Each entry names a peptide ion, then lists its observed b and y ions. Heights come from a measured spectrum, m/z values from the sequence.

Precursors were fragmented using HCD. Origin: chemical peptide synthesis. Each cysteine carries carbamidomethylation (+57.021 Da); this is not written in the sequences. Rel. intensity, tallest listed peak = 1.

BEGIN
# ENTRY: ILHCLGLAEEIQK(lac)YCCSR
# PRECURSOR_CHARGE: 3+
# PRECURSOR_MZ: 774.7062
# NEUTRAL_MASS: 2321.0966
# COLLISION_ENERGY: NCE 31
m/z, intensità, assegnazione
175.119, 1.00, y1
227.175, 0.06, b2
262.151, 0.40, y2
262.636, 0.65, b4++
364.234, 0.43, b3
373.141, 0.61, y5++
422.182, 0.03, y3
524.265, 0.08, b4
568.792, 0.12, b10++
694.370, 0.50, b6
758.332, 0.06, y11++
789.421, 0.02, b13++
807.455, 0.02, b7
1515.657, 0.13, y11
END

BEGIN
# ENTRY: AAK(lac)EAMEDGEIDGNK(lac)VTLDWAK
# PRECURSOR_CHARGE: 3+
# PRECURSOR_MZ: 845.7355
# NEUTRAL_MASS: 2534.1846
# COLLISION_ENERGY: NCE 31
m/z, intensità, assegnazione
143.081, 0.05, b2
147.113, 0.32, y1
218.150, 0.38, y2
343.198, 0.67, b3
404.229, 0.40, y3
416.732, 0.01, y7++
459.697, 0.02, b8++
472.240, 0.38, b4
516.790, 0.04, y8++
519.256, 0.52, y4
543.277, 0.35, b5
573.811, 0.01, y9++
632.340, 0.34, y5
659.836, 0.06, y11++
674.318, 0.22, b6
695.296, 0.01, b13++
716.378, 0.08, y12++
733.388, 1.00, y6
803.360, 0.26, b7
809.410, 0.01, y14++
832.456, 0.85, y7
852.375, 0.04, b15++
918.387, 0.08, b8
952.433, 0.01, b17++
975.409, 0.10, b9
1032.572, 0.22, y8
1066.489, 0.01, b19++
1104.451, 0.19, b10
1146.615, 0.08, y9
1203.637, 0.19, y10
1217.535, 0.02, b11
1318.664, 0.29, y11
1332.562, 0.01, b12
1431.748, 0.07, y12
1503.627, 0.02, b14
1703.743, 0.01, b15
END

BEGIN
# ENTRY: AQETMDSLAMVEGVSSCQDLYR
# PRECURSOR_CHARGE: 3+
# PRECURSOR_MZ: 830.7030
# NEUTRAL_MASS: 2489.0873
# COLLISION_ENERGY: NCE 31
m/z, intensità, assegnazione
175.119, 0.34, y1
200.103, 0.45, b2
329.146, 0.06, b3
338.182, 0.21, y2
427.695, 0.02, y6++
430.193, 0.04, b4
451.266, 0.11, y3
471.211, 0.08, y7++
514.727, 0.01, y8++
561.234, 0.03, b5
564.261, 0.01, y9++
566.293, 0.18, y4
676.261, 0.07, b6
694.352, 0.11, y5
706.827, 0.01, y12++
763.293, 0.05, b7
854.383, 0.25, y6
876.377, 0.12, b8
941.415, 0.33, y7
947.414, 0.15, b9
1028.447, 1.00, y8
1078.454, 0.08, b10
1081.482, 0.01, y19++
1127.515, 0.06, y9
1184.536, 0.42, y10
1313.579, 0.21, y11
1363.587, 0.10, b13
1412.647, 0.04, y12
1543.688, 0.01, y13
1614.725, 0.01, y14
END

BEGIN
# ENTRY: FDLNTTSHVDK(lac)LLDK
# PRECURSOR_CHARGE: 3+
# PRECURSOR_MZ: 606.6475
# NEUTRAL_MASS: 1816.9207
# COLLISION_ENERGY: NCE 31
m/z, intensità, assegnazione
147.113, 0.68, y1
262.140, 0.39, y2
263.103, 0.98, b2
375.224, 0.43, y3
402.229, 0.09, y6++
488.308, 0.10, y4
520.293, 0.23, y8++
563.809, 0.37, y9++
614.333, 0.27, y10++
664.856, 0.56, y11++
688.424, 0.30, y5
721.878, 0.89, y12++
778.420, 1.00, y13++
779.357, 0.03, b7
803.451, 0.54, y6
835.933, 0.71, y14++
902.519, 0.24, y7
1015.484, 0.04, b9
1039.578, 0.18, y8
1126.610, 0.20, y9
1227.658, 0.08, y10
1328.706, 0.07, y11
END

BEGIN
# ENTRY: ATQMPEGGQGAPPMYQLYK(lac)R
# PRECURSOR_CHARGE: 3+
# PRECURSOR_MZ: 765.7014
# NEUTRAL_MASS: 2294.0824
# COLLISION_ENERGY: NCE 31
m/z, intensità, assegnazione
175.119, 0.26, y1
301.151, 0.20, b3
375.235, 0.04, y2
432.191, 0.08, b4
529.244, 0.03, b5
538.298, 0.18, y3
585.802, 0.13, y8++
634.329, 1.00, y9++
651.382, 0.10, y4
658.286, 0.03, b6
715.308, 0.02, b7
772.329, 0.02, b8
779.441, 0.13, y5
900.388, 0.01, b9
932.457, 0.03, y16++
942.504, 0.09, y6
957.409, 0.03, b10
997.977, 0.02, y17++
1028.447, 0.18, b11
1073.545, 0.03, y7
1170.598, 0.21, y8
1222.552, 0.01, b13
1267.650, 0.16, y9
1395.709, 0.01, y11
1580.789, 0.01, y13
1863.906, 0.01, y16
END

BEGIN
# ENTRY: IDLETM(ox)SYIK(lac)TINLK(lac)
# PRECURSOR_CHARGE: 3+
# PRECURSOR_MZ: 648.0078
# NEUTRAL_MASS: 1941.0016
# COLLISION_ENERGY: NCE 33
m/z, intensità, assegnazione
110.071, 0.13, y1++
229.118, 0.13, b2
342.202, 0.22, b3
800.911, 1.00, y12++
914.966, 0.69, y14++
END

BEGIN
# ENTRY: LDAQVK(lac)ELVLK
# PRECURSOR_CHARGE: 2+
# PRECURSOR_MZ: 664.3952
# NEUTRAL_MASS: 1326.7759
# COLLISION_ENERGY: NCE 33
m/z, intensità, assegnazione
147.113, 0.46, y1
229.118, 0.87, b2
260.197, 0.49, y2
300.155, 0.24, b3
359.265, 0.22, y3
401.258, 0.03, y6++
428.214, 0.20, b4
450.792, 0.07, y7++
472.349, 0.22, y4
514.821, 0.04, y8++
527.282, 0.05, b5
534.800, 0.03, b9++
601.392, 0.30, y5
727.398, 0.03, b6
801.508, 1.00, y6
856.441, 0.12, b7
900.576, 0.99, y7
969.525, 0.04, b8
1028.635, 0.23, y8
1068.594, 0.03, b9
1099.672, 0.35, y9
1214.699, 0.31, y10
END

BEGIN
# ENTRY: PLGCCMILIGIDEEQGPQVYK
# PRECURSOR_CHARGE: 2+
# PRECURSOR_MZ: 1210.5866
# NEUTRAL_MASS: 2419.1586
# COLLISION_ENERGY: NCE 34
m/z, intensità, assegnazione
147.113, 0.63, y1
211.144, 0.55, b2
268.166, 0.45, b3
310.176, 0.51, y2
428.196, 0.53, b4
634.356, 1.00, y5
691.377, 0.80, y6
719.267, 0.82, b6
832.351, 0.85, b7
945.435, 0.69, b8
1362.654, 0.74, y12
1472.695, 0.62, b13
1475.738, 0.40, y13
1588.822, 0.47, y14
END